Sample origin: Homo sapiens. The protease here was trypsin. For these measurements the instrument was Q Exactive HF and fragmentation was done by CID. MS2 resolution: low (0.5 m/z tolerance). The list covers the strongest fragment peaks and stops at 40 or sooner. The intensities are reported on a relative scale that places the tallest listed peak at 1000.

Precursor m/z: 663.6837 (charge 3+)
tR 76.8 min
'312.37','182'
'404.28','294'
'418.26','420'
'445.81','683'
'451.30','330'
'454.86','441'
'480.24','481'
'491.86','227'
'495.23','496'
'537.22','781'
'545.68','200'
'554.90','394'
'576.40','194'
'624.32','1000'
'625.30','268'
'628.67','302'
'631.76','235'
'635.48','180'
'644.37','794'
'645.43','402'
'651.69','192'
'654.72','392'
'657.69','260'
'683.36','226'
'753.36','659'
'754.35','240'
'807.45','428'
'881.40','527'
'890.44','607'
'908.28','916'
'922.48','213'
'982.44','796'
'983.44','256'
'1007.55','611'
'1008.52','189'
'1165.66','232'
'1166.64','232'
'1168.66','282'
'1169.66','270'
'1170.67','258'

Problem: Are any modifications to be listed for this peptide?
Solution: Yes. The peptide carries the following: a TMTpro tag on the N-terminus.

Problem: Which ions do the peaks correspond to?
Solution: y4 = 480.24; y5 +G = 537.22; y6 +S = 624.32; y7 +E = 753.36; y8 +Q = 881.40; y9 +T = 982.44; y9^2 = 491.86; b1 +(+304.21)-L = 418.26; b3 +PE = 644.37; b4 +Y = 807.45; b4^2 = 404.28; b6 +TV = 1007.55; b7^2 +T = 554.90; b9^2 +QE = 683.36; b14^2 = 908.28; b5-H2O = 890.44; precursor-H2O^3 = 657.69; y6 M+1 = 625.30; b3 M+1 = 645.43; y7 M+1 = 754.35; y9 M+1 = 983.44; b6 M+1 = 1008.52

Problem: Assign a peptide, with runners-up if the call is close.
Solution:
  (+304.21)-LPEYTVTQESGPAHR, 99%